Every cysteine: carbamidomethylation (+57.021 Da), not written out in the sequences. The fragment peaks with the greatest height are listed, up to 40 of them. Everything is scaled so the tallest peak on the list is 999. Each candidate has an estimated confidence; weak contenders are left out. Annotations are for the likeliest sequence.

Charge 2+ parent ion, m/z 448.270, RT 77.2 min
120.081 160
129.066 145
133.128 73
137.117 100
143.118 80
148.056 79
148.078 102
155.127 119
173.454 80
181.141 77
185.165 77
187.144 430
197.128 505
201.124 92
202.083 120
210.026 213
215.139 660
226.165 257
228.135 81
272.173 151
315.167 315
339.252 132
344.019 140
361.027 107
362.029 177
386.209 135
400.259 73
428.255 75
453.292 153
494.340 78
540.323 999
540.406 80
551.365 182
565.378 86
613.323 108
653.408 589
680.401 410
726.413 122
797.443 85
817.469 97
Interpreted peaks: 540.323 [y5] | 215.139 [a2] | 653.408 [y6] | 315.167 [ISN internal] | 226.165 [y2] | 453.292 [y4] | 339.252 [y3] | 155.127 [y1] | 137.117 [y1-H2O]
Plausible peptides:
  EIISNLAK[Label:13C(6)15N(2)]: near certain
Modifications: a heavy SILAC label on K8
Theoretical neutral mass: 894.5266 Da
Bonds covered: 6 of 7
Source protein: Splicing factor 3B subunit 1 (SF3B1, O75533)
Precursor neutral mass: 894.525 Da
Residues the ladder does not order: E1-I2

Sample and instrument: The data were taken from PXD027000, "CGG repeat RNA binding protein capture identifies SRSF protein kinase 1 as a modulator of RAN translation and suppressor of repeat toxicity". Sample: Homo sapiens. The digesting enzyme was trypsin. MS2 spectra: HCD, acquired on Orbitrap Fusion.